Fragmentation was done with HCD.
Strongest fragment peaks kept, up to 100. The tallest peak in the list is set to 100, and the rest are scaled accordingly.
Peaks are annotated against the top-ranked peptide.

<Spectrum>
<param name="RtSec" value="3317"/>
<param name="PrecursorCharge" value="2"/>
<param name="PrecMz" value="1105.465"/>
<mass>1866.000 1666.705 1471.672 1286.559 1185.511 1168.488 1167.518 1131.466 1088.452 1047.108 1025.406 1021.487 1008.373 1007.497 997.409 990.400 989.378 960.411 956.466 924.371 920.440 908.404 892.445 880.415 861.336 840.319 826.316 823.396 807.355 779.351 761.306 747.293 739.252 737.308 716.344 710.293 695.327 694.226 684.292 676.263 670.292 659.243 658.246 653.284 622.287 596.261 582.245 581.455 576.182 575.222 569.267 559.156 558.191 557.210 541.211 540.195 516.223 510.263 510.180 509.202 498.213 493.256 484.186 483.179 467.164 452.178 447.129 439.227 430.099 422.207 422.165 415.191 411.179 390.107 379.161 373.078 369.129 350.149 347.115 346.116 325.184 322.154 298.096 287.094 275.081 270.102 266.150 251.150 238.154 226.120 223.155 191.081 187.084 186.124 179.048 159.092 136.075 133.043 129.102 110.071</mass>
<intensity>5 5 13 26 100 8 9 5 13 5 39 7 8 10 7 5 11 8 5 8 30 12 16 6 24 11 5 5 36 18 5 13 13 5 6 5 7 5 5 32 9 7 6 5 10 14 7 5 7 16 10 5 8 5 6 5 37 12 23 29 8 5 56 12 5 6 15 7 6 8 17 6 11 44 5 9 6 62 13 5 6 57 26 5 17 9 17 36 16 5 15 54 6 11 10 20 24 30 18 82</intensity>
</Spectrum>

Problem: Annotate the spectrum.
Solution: 1185.511 (y11); 110.071 (imm. H); 350.149 (b2); 322.154 (a2); 390.107 (internal-C[Carbamidomethyl]ND); 1025.406 (b8); 516.223 (y4); 251.150 (internal-HL); 676.263 (y5); 133.043 (imm. C(cam)); 298.096 (internal-C[Carbamidomethyl]H); 1286.559 (y12); 861.336 (y7); 136.075 (imm. Y); 510.180 (b3); 159.092 (imm. W); 275.081 (internal-C[Carbamidomethyl]N); 223.155 (internal-HL-CO); 447.129 (internal-C[Carbamidomethyl]NDG); 1088.452 (y10); 747.293 (y6); 739.252 (b5); 347.115 (internal-WC[Carbamidomethyl]); 1471.672 (y14); 483.179 (internal-NAC[Carbamidomethyl]H); 510.263 (internal-PGAVNA); 411.179 (internal-C[Carbamidomethyl]HL); 186.124 (internal-GK); 179.048 (y1); 270.102 (internal-C[Carbamidomethyl]H-CO); 1167.518 (y11-H2O); 1168.488 (y11-NH3); 498.213 (y4-H2O); 924.371 (b7); 1008.373 (b8-NH3); 960.411 (y8); 439.227 (internal-PGAVN); 576.182 (internal-WC[Carbamidomethyl]ND); 658.246 (y5-H2O); 415.191 (internal-NDGK); 325.184 (internal-PGAV); 346.116 (internal-NAC[Carbamidomethyl]); 226.120 (internal-PGA); 379.161 (y3)

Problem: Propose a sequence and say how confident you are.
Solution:
1. YWC[Carbamidomethyl]NDGKTPGAVNAC[Carbamidomethyl]HLSC[Carbamidomethyl] (prob. 0.99)

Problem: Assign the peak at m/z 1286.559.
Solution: m/z: 1286.559 | Ion: y12 | Description: the last 12 residues (TPGAVNACHLSC), charge 1+

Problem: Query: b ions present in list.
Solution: b2, b3, b5, b7 and b8.

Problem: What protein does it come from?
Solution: Lysozyme C (LYZ, P61626), residues 81 to 99.

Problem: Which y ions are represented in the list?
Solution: y1, y3, y4, y5, y6, y7, y8, y10, y11, y12 and y14.